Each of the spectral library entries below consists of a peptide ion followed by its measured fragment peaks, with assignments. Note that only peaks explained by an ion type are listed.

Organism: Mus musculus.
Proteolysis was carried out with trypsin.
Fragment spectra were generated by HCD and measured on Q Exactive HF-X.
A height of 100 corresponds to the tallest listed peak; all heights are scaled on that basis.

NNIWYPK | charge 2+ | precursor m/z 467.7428
129.102	99	y1-18
130.087	34	y1-17
136.076	62	Y immonium
147.113	93	y1
159.092	43	W immonium
212.067	20	b2-17
226.156	15	y2-18
229.094	37	b2
244.166	100	y2
407.230	36	y3
593.309	39	y4
706.395	13	y5
Match confidence: near certain